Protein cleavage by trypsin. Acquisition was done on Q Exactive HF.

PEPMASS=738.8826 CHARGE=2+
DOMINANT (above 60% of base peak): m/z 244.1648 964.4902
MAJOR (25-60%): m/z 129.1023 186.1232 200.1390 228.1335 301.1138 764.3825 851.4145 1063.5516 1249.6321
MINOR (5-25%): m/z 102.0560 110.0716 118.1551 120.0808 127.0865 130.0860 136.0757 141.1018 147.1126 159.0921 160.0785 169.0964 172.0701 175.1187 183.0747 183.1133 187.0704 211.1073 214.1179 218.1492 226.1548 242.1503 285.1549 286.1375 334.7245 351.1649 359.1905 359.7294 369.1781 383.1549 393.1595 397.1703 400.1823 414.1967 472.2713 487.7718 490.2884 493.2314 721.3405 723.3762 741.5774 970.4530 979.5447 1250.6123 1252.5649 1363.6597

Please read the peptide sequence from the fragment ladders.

Precursor m/z 738.8826, charge 2+, neutral mass 1475.751 Da.

y-ion ladder, read starting at the C-terminus, from H2O plus a proton (19.018):
y1 147.1126: +128.0948 = K
y2 244.1648: +97.0522 = P
y3 359.1905: +115.0257 = D
y4 472.2713: +113.0808 = L/I
y6 764.3825: +292.1112 = a gap (could be E + Y, in either order)
y7 851.4145: +87.0320 = S
y8 964.4902: +113.0757 = L/I
y9 1063.5516: +99.0614 = V
y ion 1249.6321: +186.0805 = a gap (could be W, or A + D, or E + G, or S + V, in either order)
y ion 1363.6597: +114.0276 = N
End of the y ladder to MH+: 113.10 = L/I

Series: b; read from: N-terminus; start: a proton (1.007):
b2 228.1335: +227.1262 = a gap (could be A + R, or L/I + N, or Q + V, in either order)
b3 285.1549: +57.0214 = G
b4 414.1967: +129.0418 = E

Sequence with mass gaps: LNGEVLS<gap 292.1112>LDPK. Any L could be I.

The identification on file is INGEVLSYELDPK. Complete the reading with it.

YE weighs 292.106, for the gap of 292.1112.
The whole peptide comes to 1475.751 Da, against 1475.751 measured.

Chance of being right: 99%
Fragment assignments: 147.1126 y1, 244.1648 y2, 359.1905 y3, 472.2713 y4, 764.3825 y6, 851.4145 y7, 964.4902 y8, 1063.5516 y9, 1249.6321 y11, 1363.6597 y12, 228.1335 b2, 285.1549 b3, 414.1967 b4, 129.1023 y1-H2O, 130.0860 y1-NH3, 226.1548 y2-H2O, 211.1073 b2-NH3, 397.1703 b4-NH3, 200.1390 a2, 172.0701 int NG, 187.0704 int GE, 286.1375 int GEV, 301.1138 int NGE, 400.1823 int NGEV, 493.2314 int LSYE, 102.0560 imm(E), 136.0757 imm(Y)